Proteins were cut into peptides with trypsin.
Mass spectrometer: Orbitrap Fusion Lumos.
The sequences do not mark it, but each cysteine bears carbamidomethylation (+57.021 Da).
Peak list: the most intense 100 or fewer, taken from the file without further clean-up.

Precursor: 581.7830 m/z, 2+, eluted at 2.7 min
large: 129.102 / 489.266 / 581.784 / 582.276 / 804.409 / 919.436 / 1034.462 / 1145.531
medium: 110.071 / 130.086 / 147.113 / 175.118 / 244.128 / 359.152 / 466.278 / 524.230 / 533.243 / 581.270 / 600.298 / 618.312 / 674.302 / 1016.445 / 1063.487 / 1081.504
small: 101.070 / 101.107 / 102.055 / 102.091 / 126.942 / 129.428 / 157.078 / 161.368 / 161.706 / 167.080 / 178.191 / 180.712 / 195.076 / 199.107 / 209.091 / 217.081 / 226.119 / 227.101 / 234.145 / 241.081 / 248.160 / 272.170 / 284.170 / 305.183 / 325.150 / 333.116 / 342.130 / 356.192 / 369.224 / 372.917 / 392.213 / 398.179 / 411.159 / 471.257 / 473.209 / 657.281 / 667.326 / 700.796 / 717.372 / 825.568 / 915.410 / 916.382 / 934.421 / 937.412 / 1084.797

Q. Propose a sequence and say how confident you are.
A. KDDSVEPSGTK (very strong)

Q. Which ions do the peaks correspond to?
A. 101.107 (a1); 102.055 (immonium E); 129.102 (y1-H2O); 130.086 (y1-NH3); 147.113 (y1); 226.119 (b2-H2O); 227.101 (b2-NH3); 244.128 (b2); 248.160 (y2); 305.183 (y3); 342.130 (b3-NH3); 359.152 (b3); 392.213 (y4); 471.257 (y5-H2O); 489.266 (y5); 581.784 (parent(2+)); 600.298 (y6-H2O); 618.312 (y6); 657.281 (b6-NH3); 674.302 (b6); 717.372 (y7); 804.409 (y8); 915.410 (b9); 919.436 (y9); 1016.445 (b10); 1034.462 (y10)